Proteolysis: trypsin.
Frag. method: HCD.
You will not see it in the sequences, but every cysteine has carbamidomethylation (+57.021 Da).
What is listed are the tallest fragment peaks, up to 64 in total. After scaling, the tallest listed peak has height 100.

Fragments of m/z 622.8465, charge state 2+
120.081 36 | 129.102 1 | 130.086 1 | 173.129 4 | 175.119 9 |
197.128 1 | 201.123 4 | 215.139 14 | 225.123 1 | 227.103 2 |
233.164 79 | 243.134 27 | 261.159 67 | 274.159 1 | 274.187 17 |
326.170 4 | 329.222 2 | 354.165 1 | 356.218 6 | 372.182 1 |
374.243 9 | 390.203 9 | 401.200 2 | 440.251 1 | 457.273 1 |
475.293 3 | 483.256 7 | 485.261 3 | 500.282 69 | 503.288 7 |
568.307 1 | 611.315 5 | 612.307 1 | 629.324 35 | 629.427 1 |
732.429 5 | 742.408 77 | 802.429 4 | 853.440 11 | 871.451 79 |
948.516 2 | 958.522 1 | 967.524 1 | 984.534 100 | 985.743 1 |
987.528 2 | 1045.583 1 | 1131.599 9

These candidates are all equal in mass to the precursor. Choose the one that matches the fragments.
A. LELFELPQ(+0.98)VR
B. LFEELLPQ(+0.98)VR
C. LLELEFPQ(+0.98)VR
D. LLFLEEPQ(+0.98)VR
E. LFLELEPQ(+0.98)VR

Answer: E

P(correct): 99%
Fragment annotation: {"120.081": "imm(F)", "175.119": "y1+", "215.139": "internal-LE-CO", "225.123": "internal-LE-H2O", "227.103": "internal-EP", "233.164": "a2+", "243.134": "internal-LE", "261.159": "b2+", "274.187": "y2+", "326.170": "internal-PQ(+0.98)V", "356.218": "internal-LEL", "374.243": "b3+", "390.203": "internal-FLE", "475.293": "a4+", "483.256": "y4-NH3+", "485.261": "internal-LELE", "500.282": "y4+", "503.288": "b4+", "611.315": "y5-H2O+", "629.324": "y5+", "742.408": "y6+", "853.440": "y7-H2O+", "871.451": "y7+", "984.534": "y8+", "1131.599": "y9+"}